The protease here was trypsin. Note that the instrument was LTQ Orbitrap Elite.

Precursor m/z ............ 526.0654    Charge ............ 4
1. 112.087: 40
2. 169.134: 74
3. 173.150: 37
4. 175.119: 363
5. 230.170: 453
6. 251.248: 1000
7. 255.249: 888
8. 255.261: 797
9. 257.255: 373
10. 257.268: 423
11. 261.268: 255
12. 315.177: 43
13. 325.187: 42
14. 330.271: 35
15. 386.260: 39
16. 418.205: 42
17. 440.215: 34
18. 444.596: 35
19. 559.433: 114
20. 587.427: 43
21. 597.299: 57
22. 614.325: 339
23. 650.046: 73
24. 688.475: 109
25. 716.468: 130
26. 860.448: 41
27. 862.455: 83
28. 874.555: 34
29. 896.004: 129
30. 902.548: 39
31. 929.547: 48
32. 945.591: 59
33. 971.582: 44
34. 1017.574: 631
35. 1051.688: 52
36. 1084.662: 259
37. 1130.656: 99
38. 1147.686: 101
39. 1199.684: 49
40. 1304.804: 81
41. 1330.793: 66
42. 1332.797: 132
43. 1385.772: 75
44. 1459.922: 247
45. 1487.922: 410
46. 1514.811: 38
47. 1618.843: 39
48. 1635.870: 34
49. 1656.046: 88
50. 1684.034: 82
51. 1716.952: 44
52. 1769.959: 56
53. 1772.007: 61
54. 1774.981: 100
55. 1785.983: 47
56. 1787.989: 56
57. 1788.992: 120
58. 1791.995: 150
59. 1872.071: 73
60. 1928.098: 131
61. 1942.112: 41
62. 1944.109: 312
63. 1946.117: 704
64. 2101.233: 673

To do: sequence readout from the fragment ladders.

Neutral mass 2100.232 Da (precursor m/z 526.0654, 4+).

y ladder as read from the C-terminus, with water plus a proton (19.018) as the base:
y1 175.119: +156.101 = R
y3 418.205: +243.086 = a gap, perhaps D + Q, or E + N, or G + W
y5 614.325: +196.120 = a gap, perhaps P + V
y6 971.582: +357.257 = K(+229.16)
y7 1084.662: +113.080 = L/I
y8 1199.684: +115.022 = D
y9 1385.772: +186.088 = W
y10 1514.811: +129.039 = E
Between the last y ion and the whole peptide (MH+): 586.43 = K(+229.16) with the terminal +229.16

b ions: N-terminus first, starting mass one proton (1.007):
b1 587.427: +586.420 = K(+229.16) with the terminal +229.16
b2 716.468: +129.041 = E
b3 902.548: +186.080 = W
b4 1017.574: +115.026 = D
b5 1130.656: +113.082 = L/I
b6 1487.922: +357.266 = K(+229.16)
b8 1684.034: +196.112 = a gap, perhaps P + V
Subtract the last b ion from the whole peptide (MH+, less water): 399.20 = an unresolved gap

So far the sequence reads [+229.1629]-K[+229.1629]EWDLK[+229.1629]{196.112}{243.086}R, with masses in place of the unread parts. Each L may be isoleucine.

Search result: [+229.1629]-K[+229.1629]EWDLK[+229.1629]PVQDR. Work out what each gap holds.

196.112 = PV (calculated 196.121)
243.086 = QD (calculated 243.086)
Its calculated mass is 2100.230 Da, and the precursor gives 2100.232.

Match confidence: very strong, 99%
Fragment assignments:
112.087 → Imm-R-NH3
175.119 → y1
230.170 → intact tag
325.187 → internal PVQ
418.205 → y3
440.215 → internal PVQD
559.433 → a1
587.427 → b1
597.299 → y5-NH3
614.325 → y5
688.475 → a2
716.468 → b2
874.555 → a3
902.548 → b3
971.582 → y6
1017.574 → b4
1084.662 → y7
1130.656 → b5
1199.684 → y8
1385.772 → y9
1459.922 → a6
1487.922 → b6
1514.811 → y10
1656.046 → a8
1684.034 → b8
2101.233 → precursor